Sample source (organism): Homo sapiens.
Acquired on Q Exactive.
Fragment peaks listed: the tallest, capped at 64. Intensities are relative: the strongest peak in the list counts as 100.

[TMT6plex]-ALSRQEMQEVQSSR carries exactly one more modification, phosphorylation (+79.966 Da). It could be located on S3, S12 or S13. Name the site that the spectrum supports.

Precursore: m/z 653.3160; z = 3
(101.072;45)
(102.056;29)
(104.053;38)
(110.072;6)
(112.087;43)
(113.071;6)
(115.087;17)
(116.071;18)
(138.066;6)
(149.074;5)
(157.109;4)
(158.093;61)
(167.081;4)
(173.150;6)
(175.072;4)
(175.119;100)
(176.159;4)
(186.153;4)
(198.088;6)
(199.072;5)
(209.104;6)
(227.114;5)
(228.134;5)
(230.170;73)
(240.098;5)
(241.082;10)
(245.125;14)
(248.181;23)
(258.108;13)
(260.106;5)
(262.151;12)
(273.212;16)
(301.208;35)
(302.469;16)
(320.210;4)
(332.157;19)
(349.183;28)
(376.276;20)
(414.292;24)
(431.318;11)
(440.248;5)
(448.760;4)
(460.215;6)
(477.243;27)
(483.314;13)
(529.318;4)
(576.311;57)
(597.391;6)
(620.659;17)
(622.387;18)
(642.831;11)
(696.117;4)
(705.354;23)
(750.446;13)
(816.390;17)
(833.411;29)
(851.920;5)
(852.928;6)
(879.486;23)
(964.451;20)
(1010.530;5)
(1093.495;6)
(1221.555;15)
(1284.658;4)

So it is S3: [TMT6plex]-ALS[Phospho]RQEMQEVQSSR. The ion evidence from y3 at 349.183, y5 at 576.311 and y7 at 833.411 matches a modified S3 and not a modification on S12. Agreement with y3 at 349.183, y5 at 576.311 and y7 at 833.411 is found for S3 but not for S13.

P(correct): 0.99
Peaks accounted for: 101.07 is imm. Q | 102.06 is imm. E | 104.05 is imm. M | 112.09 is imm. R-NH3 | 157.11 is y1-H2O | 158.09 is y1-NH3 | 175.07 is internal SS | 175.12 is y1 | 228.13 is internal VQ | 230.17 is cleaved tag | 240.10 is internal QE-H2O | 245.13 is y2-NH3 | 258.11 is internal QE | 260.11 is internal MQ | 262.15 is y2 | 273.21 is a1 | 301.21 is b1 | 320.21 is b4-H3PO4 2+ | 332.16 is y3-NH3 | 349.18 is y3 | 414.29 is b2 | 448.76 is b6-H3PO4 2+ | 460.22 is y4-NH3 | 477.24 is y4 | 483.31 is b3-H3PO4 | 576.31 is y5 | 620.66 is precursor-H3PO4 3+ | 642.83 is b9-H3PO4 2+ | 705.35 is y6 | 816.39 is y7-NH3 | 833.41 is y7 | 964.45 is y8 | 1093.50 is y9 | 1221.56 is y10 | 1284.66 is b9-H3PO4